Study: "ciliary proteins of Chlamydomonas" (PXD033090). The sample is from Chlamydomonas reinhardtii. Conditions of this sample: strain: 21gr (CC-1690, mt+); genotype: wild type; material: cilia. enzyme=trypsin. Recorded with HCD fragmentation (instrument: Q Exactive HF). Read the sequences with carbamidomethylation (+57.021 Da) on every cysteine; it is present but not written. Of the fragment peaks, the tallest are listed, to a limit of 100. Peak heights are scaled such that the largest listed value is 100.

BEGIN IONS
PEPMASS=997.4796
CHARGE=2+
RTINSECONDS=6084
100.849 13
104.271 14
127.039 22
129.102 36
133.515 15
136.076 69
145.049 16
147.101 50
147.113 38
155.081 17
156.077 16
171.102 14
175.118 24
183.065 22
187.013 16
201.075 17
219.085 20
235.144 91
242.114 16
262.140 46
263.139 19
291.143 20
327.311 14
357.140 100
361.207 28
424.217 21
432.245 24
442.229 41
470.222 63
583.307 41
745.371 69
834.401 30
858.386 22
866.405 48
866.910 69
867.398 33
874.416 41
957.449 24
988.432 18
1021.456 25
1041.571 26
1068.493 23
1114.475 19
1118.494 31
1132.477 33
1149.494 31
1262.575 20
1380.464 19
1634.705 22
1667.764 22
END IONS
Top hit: YVPGSDLIQM[Oxidation]EPSEAVDK [almost certain, 99%]
Modifications: oxidation on M10 | Calculated mass: 1992.9350 Da | Matched intensity: 59% | Backbone bonds with an ion: 10 of 17 | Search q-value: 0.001 | Neutral mass: 1992.945 Da
Fragment annotation: 357.140 -> int(PGSD); 235.144 -> a2; 866.910 -> y16++ iso1; 136.076 -> Y immonium; 745.371 -> y7; 470.222 -> int(PGSDL); 866.405 -> y16++; 262.140 -> y2; 583.307 -> int(PGSDLI); 874.416 -> y8; 147.113 -> y1; 129.102 -> y1-H2O; 1132.477 -> y10-NH3; 1149.494 -> y10; 361.207 -> y3; 1021.456 -> y9; 432.245 -> y4; 957.449 -> y9-CH4SO; 1262.575 -> y11; 263.139 -> b2; 242.114 -> int(PGS)